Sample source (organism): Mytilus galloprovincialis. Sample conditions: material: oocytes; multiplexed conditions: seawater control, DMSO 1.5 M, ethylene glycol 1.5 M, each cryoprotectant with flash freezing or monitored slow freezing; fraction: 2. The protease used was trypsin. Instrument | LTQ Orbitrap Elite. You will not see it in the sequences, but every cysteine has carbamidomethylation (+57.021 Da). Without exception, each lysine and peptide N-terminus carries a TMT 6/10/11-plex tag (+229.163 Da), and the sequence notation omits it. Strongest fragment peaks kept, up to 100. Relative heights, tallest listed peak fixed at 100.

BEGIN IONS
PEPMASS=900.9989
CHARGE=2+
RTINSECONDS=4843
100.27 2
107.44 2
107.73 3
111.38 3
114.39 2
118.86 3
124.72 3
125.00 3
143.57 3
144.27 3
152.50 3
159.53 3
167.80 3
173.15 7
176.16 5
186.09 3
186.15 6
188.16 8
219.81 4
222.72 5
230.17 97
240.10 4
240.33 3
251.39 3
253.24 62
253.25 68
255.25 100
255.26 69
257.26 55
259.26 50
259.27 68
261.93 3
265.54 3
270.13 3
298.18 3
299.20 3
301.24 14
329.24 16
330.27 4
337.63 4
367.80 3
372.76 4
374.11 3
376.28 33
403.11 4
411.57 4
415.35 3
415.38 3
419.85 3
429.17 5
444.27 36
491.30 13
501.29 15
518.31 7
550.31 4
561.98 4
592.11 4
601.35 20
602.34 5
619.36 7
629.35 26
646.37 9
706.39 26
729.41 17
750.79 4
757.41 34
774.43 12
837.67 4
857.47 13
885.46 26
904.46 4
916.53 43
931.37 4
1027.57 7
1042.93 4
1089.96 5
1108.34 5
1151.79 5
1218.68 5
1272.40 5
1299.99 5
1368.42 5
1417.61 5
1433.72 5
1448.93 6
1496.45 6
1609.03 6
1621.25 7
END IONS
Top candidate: VN(+0.98)GQQQPLSQDK - 0.99
Error: +2.7 ppm; Backbone bonds with an ion: 10 of 11; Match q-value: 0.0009; Organism: Mytilus galloprovincialis
Peak annotations:
376.28,y_1
491.30,y_2
619.36,y_3
706.39,y_4
916.53,y_6
329.24,b_1
444.27,b_2
501.29,b_3
629.35,b_4
757.41,b_5
885.46,b_6
601.35,y_3-H2O
1027.57,y_7-NH3
301.24,a_1
729.41,a_5
857.47,a_6
298.18,internal PLS
429.17,internal N(+0.98)GQQ
230.17,whole tag